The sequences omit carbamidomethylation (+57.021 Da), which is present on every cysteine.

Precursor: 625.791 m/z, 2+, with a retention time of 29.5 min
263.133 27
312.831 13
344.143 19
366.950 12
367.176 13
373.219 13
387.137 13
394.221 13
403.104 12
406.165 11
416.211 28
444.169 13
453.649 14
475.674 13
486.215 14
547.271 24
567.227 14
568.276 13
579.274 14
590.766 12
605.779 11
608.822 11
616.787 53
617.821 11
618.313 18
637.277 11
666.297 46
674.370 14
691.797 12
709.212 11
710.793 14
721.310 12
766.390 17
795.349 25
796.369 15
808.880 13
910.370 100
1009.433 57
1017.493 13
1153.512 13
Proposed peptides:
* QLVDEVMCTR, probability 99%
Modifications: only the fixed ones | Molecular formula: C50H87N15O18S2 | Matched intensity: 40% | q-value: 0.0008
Fragment ions: 910.370 y7, 1009.433 y8, 616.787 parent-18^2+, 666.297 y5, 795.349 y6, 344.143 internal VDE, 567.227 y4

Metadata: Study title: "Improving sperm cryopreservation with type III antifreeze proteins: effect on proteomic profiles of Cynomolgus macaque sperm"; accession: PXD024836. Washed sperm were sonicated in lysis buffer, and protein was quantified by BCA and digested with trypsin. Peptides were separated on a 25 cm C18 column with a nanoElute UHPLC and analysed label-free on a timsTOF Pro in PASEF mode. Recorded for this sample: organism: Macaca fascicularis; material: sperm. Cleaved with trypsin. Measured on timsTOF Pro.